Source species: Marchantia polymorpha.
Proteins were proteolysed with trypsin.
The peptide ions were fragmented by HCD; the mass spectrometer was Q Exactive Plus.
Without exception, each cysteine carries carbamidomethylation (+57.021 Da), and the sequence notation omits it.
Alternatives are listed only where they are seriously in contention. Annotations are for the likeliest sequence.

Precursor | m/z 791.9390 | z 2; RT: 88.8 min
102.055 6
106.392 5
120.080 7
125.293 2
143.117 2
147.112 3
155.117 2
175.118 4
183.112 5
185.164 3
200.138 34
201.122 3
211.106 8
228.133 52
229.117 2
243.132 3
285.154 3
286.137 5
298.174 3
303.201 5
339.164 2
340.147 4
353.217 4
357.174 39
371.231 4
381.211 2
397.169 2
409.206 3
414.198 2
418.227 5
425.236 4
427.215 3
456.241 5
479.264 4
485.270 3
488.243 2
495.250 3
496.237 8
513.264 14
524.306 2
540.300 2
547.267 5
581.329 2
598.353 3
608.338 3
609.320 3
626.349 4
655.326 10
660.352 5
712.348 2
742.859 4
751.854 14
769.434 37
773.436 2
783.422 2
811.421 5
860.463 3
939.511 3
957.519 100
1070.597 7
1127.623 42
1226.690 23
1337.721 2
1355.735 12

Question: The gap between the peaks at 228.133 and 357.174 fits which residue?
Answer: The spacing comes out at 129.041. That corresponds to glutamate (E), residue mass 129.043.

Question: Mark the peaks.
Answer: {"imm(E)": 102.06, "y1": 147.11, "internal SL-18": 183.11, "a2": 200.14, "internal SL": 201.12, "b2-17": 211.11, "b2": 228.13, "internal EV": 229.12, "internal LE": 243.13, "internal EVG": 286.14, "internal IPS": 298.17, "y3": 303.20, "b3-18": 339.16, "b3-17": 340.15, "b3": 357.17, "y4": 418.23, "b4": 456.24, "y9(2+)": 479.26, "a5": 485.27, "b5-18": 495.25, "b5-17": 496.24, "b5": 513.26, "internal PSLLE": 540.30, "y5": 547.27, "a6": 598.35, "b6-18": 608.34, "b6-17": 609.32, "b6": 626.35, "internal PSLLED": 655.33, "y6": 660.35, "y7": 773.44, "p-17(2+)": 783.42, "y8": 860.46, "y9-18": 939.51, "y9": 957.52, "y10": 1070.60, "y11": 1127.62, "y12": 1226.69, "y13-18": 1337.72, "y13": 1355.74}

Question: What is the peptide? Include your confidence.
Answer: NLEVGIPSLLEDGVK
Reliability: 0.99

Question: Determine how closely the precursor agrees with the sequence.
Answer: The mass error is +1.3 ppm, as the calculated m/z is 791.9380.

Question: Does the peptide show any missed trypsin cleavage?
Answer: None present.